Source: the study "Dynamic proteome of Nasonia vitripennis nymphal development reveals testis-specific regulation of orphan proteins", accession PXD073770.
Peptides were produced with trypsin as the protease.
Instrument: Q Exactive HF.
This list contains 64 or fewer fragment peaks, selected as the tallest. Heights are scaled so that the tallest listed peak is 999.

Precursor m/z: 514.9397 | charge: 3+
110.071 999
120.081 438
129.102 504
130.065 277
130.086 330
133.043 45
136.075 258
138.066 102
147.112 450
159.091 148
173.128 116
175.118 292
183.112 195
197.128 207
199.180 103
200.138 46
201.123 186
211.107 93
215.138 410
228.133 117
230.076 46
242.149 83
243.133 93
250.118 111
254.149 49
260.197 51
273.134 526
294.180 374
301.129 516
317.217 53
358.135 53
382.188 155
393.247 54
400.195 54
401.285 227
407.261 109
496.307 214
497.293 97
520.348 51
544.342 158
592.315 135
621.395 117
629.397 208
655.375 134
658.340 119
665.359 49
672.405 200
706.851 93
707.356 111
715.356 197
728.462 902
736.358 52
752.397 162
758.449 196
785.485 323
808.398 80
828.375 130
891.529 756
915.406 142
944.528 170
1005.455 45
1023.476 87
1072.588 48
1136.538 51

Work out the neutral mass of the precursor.
Computed: 1541.797 Da. Method: (m/z − 1.00728) × 3.

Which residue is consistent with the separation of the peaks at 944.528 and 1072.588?
The separation is 128.060, consistent with glutamine (Q) at residue mass 128.059.

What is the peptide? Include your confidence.
INDQQWHTIIFK
Reliability: 99%

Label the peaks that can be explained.
147.11 y1
294.18 y2
407.26 y3
520.35 y4
621.40 y5
758.45 y6
944.53 y7
1072.59 y8
658.34 y10 2+
715.36 y11 2+
228.13 b2
1023.48 b8
1136.54 b9
129.10 y1-H2O
130.09 y1-NH3
592.32 y9-NH3 2+
706.85 y11-NH3 2+
211.11 b2-NH3
1005.46 b8-H2O
200.14 a2
358.14 int NDQ
110.07 immonium H
120.08 immonium F
159.09 immonium W
707.36 y11-NH3 2+ isotope
Probably co-isolated: HYVLDLLR [z=2] - y1 175.12, b2 301.13, b3 400.20, y3 401.29, y5 629.40, y6 728.46, y7 891.53